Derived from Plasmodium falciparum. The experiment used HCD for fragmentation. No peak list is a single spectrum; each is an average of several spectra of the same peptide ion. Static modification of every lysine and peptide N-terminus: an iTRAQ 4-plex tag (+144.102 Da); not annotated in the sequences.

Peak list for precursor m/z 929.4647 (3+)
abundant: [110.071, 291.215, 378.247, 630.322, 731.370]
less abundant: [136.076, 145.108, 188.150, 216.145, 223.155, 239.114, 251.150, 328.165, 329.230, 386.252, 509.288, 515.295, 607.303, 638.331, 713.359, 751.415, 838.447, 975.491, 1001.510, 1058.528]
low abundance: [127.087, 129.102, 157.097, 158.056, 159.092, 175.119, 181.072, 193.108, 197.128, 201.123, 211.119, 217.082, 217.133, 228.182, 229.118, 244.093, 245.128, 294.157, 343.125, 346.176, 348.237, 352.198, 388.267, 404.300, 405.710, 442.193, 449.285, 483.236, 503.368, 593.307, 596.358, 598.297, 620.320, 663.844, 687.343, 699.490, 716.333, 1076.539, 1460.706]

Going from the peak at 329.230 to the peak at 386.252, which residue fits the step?
The two peaks differ by 57.022; this matches glycine (G), residue mass 57.021.

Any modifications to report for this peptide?
The answer is no.

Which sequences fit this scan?
ALGEDTPFTHISGSEVYSLEMSK
Chance of being right: 99%

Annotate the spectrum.
* 110.07 = imm(H)
* 136.08 = imm(Y)
* 145.11 = tag ion
* 188.15 = a1
* 201.12 = int(IS)
* 211.12 = int(TH-CO)
* 216.15 = b1
* 217.08 = int(DT)
* 217.13 = int(PF-CO)
* 223.16 = int(HI-CO)
* 229.12 = int(EV)
* 239.11 = int(TH)
* 245.13 = int(PF)
* 251.15 = int(HI)
* 291.22 = y1
* 328.17 = int(TPF-H2O)
* 329.23 = b2
* 346.18 = int(TPF)
* 352.20 = int(THI)
* 378.25 = y2
* 386.25 = b3
* 483.24 = int(PFTH)
* 509.29 = y3
* 515.30 = b4
* 598.30 = b10-H2O++
* 607.30 = b10++
* 620.32 = y4-H2O
* 630.32 = b5
* 638.33 = y4
* 663.84 = b11++
* 687.34 = y11++
* 713.36 = b6-H2O
* 731.37 = b6
* 751.42 = y5
* 838.45 = y6
* 975.49 = b8
* 1001.51 = y7
* 1058.53 = b9-H2O
* 1076.54 = b9
* 1460.71 = y12

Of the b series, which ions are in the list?
b1, b2, b3, b4, b5, b6, b8, b9, b10 and b11.